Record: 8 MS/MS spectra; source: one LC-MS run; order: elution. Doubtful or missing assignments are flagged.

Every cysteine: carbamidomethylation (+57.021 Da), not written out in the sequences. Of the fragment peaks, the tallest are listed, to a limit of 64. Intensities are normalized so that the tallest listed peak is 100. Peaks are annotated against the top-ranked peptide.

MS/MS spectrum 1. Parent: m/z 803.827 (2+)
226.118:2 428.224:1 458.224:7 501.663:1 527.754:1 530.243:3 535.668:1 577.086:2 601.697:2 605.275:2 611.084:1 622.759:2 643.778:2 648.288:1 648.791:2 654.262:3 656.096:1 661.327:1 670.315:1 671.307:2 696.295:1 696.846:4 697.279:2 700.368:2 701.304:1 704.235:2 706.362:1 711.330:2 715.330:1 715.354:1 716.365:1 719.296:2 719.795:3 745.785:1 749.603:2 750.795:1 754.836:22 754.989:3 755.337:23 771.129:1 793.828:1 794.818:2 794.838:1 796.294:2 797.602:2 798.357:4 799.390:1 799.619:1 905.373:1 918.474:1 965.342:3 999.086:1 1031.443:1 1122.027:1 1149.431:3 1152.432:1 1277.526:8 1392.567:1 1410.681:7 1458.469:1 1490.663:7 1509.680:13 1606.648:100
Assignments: 458.22 (b4), 700.37 (y7-H3PO4), 711.33 (b7-H3PO4), 745.79 (y13-NH3(2+)), 754.84 (precursor-H3PO4(2+)), 755.34 (precursor-H3PO4(2+) 13C), 794.82 (precursor-H2O(2+)), 798.36 (y7), 965.34 (y8), 1149.43 (y10), 1277.53 (y11), 1392.57 (y12), 1606.65 (precursor)
Sequence: VDDKPSS[Phospho]PGDS[Phospho]SKK - 0.45; alternatively VDDKPSS[Phospho]PGDSS[Phospho]KK - 0.40; alternatively something unlisted - 0.15
Localization is not certain.
Protein's organism: Homo sapiens; Precursor neutral mass: 1605.639 Da

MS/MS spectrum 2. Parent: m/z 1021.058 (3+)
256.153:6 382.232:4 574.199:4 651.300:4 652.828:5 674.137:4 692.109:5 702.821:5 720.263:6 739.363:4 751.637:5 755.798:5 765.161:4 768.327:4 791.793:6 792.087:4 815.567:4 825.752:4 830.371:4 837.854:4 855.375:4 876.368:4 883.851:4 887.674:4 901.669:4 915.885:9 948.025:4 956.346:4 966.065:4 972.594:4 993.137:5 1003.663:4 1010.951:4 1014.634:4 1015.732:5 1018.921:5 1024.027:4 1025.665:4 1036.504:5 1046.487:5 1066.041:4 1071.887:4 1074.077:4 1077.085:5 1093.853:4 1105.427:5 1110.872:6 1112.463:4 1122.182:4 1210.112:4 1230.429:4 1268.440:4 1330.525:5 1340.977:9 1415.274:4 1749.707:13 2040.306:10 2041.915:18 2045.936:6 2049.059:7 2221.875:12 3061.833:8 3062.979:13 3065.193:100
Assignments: 720.26 (y14(2+)), 755.80 (y15(2+)), 883.85 (y19(2+)), 1268.44 (y11), 1330.53 (y31(2+)), 1340.98 (b32(2+))
Sequence: TDNAGDQHGGGGGGGGGAGAAGGGGGGENY[Phospho]DDPHK - 0.60; alternatively something unlisted - 0.40
Precursor neutral mass: 3060.152 Da

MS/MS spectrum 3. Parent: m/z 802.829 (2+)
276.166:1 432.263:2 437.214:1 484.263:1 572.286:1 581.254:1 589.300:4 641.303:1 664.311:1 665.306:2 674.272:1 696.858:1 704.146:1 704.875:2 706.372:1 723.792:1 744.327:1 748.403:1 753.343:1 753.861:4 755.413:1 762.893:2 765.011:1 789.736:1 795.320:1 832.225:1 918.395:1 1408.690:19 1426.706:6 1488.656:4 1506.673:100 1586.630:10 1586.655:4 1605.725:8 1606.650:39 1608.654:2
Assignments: 432.26 (y3), 723.79 (y12(2+))
Sequence: ASVS[Phospho]GPNS[Phospho]PSETRR - 0.20; alternatively ASVSGPNS[Phospho]PS[Phospho]ETRR - 0.15; alternatively ASVS[Phospho]GPNSPS[Phospho]ETRR - 0.10; alternatively something unlisted - 0.55
Localization is not certain.
Precursor neutral mass: 1603.643 Da

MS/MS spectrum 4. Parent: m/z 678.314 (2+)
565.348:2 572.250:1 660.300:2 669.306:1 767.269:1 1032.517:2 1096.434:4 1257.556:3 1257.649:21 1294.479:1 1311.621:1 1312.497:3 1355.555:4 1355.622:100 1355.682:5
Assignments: 669.31 (precursor-H2O(2+)), 1032.52 (y10), 1096.43 (b10), 1355.62 (precursor)
Sequence: RS[Phospho]PTSTGEAELK - 0.55; alternatively something unlisted - 0.45
Precursor neutral mass: 1354.613 Da

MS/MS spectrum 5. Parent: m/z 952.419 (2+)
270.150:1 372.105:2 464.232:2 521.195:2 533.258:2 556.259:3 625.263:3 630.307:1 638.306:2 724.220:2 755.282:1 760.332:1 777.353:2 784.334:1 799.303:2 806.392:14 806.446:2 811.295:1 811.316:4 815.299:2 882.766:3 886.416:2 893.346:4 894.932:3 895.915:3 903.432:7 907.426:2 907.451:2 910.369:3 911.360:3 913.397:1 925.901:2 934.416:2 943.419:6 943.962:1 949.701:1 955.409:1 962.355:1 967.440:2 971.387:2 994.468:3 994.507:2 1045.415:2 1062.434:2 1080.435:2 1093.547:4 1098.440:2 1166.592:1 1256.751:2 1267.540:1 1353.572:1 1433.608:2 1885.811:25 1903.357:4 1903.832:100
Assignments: 464.23 (y4), 533.26 (y5-H2O), 638.31 (y6), 806.39 (y8), 811.30 (b7), 893.35 (b8-NH3), 903.43 (precursor-H3PO4(2+)), 907.43 (y9), 910.37 (b8), 943.42 (precursor-H2O(2+)), 994.47 (y10), 1080.44 (b10-H2O), 1093.55 (y11), 1098.44 (b10), 1353.57 (b13), 1903.83 (precursor)
Sequence: QNQTTS[Phospho]AVSTPASSETSK - 0.40; alternatively QNQTT[Phospho]SAVSTPASSETSK - 0.30; alternatively QNQT[Phospho]TSAVSTPASSETSK - 0.20
Localization is not certain.
Protein's organism: Homo sapiens; Precursor neutral mass: 1902.823 Da

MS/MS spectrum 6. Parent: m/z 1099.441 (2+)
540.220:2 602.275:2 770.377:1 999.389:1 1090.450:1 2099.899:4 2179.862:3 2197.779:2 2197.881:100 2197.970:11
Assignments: 540.22 (y4), 602.28 (b6), 770.38 (b8), 999.39 (y17(2+)), 1090.45 (precursor-H2O(2+)), 2197.88 (precursor)
Sequence: LSEGSQPAEEEEDQET[Phospho]PSR - 0.40; alternatively LSEGSQPAEEEEDQETPS[Phospho]R - 0.20; alternatively something unlisted - 0.40
Localization is not certain.
Precursor neutral mass: 2196.867 Da

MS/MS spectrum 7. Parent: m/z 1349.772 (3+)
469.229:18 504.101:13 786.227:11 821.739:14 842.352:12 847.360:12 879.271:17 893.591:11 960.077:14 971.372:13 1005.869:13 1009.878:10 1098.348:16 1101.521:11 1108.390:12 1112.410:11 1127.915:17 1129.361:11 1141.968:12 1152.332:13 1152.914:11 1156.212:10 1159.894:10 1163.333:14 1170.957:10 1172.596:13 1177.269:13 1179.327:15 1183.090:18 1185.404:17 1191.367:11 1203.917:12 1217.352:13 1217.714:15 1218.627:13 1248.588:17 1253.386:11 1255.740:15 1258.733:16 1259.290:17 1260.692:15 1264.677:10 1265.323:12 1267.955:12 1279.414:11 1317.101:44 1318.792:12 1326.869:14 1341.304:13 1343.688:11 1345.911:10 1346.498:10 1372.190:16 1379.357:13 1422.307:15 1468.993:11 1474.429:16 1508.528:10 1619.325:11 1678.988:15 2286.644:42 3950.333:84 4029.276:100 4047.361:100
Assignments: 469.23 (b4), 786.23 (y13(2+)), 821.74 (y14(2+)), 842.35 (b7), 971.37 (b8), 1129.36 (y10-H3PO4), 1317.10 (precursor-H3PO4(3+)), 1474.43 (y25(2+))
Sequence: LPEEDEEEEEEEEEGEDDEDADNDDNS[Phospho]GCS[Phospho]GENK - 0.60; alternatively something unlisted - 0.40
Precursor neutral mass: 4046.294 Da

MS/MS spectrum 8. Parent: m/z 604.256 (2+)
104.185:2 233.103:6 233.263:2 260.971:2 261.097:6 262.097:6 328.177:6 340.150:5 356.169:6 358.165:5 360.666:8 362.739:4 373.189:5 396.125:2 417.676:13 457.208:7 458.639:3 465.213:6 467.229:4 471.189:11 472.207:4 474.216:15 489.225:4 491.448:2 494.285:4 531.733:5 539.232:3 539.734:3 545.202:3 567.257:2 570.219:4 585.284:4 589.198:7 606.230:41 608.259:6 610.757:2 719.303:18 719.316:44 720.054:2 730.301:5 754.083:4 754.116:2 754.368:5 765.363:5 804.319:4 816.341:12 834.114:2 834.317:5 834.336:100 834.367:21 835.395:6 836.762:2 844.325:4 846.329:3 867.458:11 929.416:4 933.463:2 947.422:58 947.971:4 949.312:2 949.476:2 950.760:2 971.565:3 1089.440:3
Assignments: 356.17 (b3-H2O), 417.68 (y6(2+)), 465.21 (y7-H2O(2+)), 471.19 (b4-H2O), 474.22 (y7(2+)), 539.73 (y8(2+)), 545.20 (int IY[Phospho]ST), 589.20 (y4-NH3), 606.23 (y4), 719.32 (y5), 816.34 (y6-H2O), 834.34 (y6), 929.42 (y7-H2O), 947.42 (y7)
Sequence: EMIDIY[Phospho]STR - 0.99
Formula: C48H79N12O20PS; Matched intensity: 59%; Protein's organism: Homo sapiens; Precursor neutral mass: 1206.497 Da

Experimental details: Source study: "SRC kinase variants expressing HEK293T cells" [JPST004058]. Source organism: Homo sapiens. Conditions of this sample: strain: HEK293T; material: cell lysate; extract: TiO2 phosphopeptide enrichment. The protease used was trypsin.